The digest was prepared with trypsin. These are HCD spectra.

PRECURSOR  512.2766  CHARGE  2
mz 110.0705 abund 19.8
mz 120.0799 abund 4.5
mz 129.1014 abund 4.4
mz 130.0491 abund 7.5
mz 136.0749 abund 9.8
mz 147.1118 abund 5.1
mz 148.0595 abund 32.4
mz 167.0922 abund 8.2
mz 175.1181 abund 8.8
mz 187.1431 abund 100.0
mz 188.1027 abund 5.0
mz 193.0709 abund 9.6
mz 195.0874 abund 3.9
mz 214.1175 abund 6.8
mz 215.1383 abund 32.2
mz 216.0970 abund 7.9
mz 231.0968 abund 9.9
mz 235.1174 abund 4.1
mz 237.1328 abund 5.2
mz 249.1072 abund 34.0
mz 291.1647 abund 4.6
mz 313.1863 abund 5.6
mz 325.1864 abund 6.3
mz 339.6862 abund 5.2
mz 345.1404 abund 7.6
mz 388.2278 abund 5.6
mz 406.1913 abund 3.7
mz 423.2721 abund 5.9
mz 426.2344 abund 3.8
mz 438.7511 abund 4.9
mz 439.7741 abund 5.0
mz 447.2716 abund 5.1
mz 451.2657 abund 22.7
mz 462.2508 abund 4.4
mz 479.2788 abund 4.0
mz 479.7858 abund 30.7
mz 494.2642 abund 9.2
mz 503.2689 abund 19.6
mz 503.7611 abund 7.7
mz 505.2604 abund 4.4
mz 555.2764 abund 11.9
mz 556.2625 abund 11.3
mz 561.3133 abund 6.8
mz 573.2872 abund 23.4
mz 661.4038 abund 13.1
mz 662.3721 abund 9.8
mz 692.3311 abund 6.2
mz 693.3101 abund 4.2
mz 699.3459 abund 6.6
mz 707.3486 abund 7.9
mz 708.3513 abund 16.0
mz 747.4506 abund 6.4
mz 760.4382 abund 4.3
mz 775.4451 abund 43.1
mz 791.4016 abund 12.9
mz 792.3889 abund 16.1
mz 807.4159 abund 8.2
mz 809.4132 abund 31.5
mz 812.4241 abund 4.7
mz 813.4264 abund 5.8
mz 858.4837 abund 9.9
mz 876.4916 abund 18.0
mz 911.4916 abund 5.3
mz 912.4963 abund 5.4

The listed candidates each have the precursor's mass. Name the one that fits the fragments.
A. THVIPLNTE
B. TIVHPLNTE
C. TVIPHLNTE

Which one? B, TIVHPLNTE.

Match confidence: good
Ion assignments:
imm H	110.07
y1-H2O+	130.05
y1+	148.06
a2+	187.14
internal NT-CO	188.10
b2+	215.14
internal NT	216.10
y2-H2O+	231.10
internal HP	235.12
internal VH	237.13
y2+	249.11
internal PLN	325.19
y3-H2O+	345.14
b7++	388.23
a4+	423.27
internal PLNT	426.23
b8++	438.75
internal IVHP	447.27
b4+	451.27
parent-H2O++	503.27
parent-NH3++	503.76
y5-H2O+	555.28
y5-NH3+	556.26
y5+	573.29
b6+	661.40
y6-H2O+	692.33
y6-NH3+	693.31
a7+	747.45
b7+	775.45
y7-H2O+	791.40
y7-NH3+	792.39
y7+	809.41
b8-H2O+	858.48
b8+	876.49